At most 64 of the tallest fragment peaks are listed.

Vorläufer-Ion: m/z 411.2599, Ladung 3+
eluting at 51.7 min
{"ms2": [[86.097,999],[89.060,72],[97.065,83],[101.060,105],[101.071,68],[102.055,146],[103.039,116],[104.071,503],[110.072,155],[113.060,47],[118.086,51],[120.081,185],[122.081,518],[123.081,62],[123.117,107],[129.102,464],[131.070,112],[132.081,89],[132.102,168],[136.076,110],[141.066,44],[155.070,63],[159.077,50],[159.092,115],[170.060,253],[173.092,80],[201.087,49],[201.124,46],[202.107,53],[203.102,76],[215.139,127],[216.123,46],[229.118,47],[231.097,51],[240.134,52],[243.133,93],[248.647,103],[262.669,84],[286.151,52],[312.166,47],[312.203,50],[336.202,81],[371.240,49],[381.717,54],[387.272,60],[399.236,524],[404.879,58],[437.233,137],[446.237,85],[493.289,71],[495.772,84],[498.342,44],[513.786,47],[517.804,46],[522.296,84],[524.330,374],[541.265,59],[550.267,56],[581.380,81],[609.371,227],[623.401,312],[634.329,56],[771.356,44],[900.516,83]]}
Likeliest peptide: REIPIVHRVL
Probability correct: 99%
Modifications: none
Molecular formula: C56H98N18O13
Calculated monoisotopic mass: 1230.7561 Da
Intensity explained: 41%
Bonds covered: 7 of 9
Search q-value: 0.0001
Taxon: Homo sapiens
Neutral mass: 1230.758 Da
Residues whose order the peaks leave open: R1-E2, R8-V9
Labelled peaks: 132.102 = y1 | 387.272 = y3 | 524.330 = y4 | 262.669 = y4²⁺ | 623.401 = y5 | 312.203 = y5²⁺ | 286.151 = b2 | 399.236 = b3 | 248.647 = b4²⁺ | 609.371 = b5 | 240.134 = b4-NH3²⁺ | 371.240 = a3 | 581.380 = a5 | 86.097 = immonium L/I | 102.055 = immonium E | 110.072 = immonium H

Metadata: The origin of the sample is Homo sapiens. Sample conditions: strain: HMy2.C1R transfected with HLA-B*40:02; material: B lymphoblastoid cells; extract: HLA class I-bound peptides (W6/32 immunoaffinity, acid elution). The peptides went into the measurement without being digested by a protease. The instrument in this experiment was Q Exactive; ions were fragmented by HCD.